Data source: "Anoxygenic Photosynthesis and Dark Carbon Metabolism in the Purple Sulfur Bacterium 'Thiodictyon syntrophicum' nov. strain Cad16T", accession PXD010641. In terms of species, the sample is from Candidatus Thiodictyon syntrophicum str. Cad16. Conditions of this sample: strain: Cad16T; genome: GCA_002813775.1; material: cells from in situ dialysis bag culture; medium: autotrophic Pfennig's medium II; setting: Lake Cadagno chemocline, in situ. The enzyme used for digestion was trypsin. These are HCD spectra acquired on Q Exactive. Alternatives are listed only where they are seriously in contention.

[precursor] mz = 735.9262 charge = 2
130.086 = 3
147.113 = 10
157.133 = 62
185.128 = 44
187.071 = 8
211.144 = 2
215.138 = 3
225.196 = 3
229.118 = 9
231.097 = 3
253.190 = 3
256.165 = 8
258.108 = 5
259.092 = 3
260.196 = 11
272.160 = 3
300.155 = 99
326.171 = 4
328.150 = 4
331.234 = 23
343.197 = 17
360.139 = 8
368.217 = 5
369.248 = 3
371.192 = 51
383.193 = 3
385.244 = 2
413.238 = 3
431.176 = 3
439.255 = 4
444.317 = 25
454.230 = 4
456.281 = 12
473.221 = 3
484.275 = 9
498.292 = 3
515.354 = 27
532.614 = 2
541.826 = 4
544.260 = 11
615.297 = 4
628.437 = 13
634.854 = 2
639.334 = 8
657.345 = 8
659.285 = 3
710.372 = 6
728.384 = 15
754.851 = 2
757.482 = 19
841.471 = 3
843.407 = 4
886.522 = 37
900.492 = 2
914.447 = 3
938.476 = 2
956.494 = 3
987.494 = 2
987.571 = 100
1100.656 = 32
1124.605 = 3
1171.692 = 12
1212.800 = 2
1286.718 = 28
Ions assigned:
y1 147.113
y2 260.196
y3 331.234
y4 444.317
y5 515.354
y6 628.437
y7 757.482
y8 886.522
y9 987.571
y10 1100.656
y11 1171.692
y12 1286.718
b2 185.128
b3 300.155
b4 371.192
b5 484.275
b8 843.407
b9 956.494
y1-NH3 130.086
y10-H2O²⁺ 541.826
y12-H2O²⁺ 634.854
b9-H2O 938.476
a2 157.133
a3 272.160
a4 343.197
a5 456.281
DA internal 187.071
LT internal 215.138
LD internal 229.118
TE internal 231.097
ALA internal 256.165
EE internal 259.092
TEE internal 360.139
IALA internal 369.248
LDAL internal 413.238
LTEE internal 473.221
Call: ALDALTEEIALALK
Assignment confidence: very high
Elemental formula: C66H115N15O22
Explained intensity: 85%
Cleavages seen: 12 of 13
Protein's organism: Candidatus Thiodictyon
Neutral mass: 1469.838 Da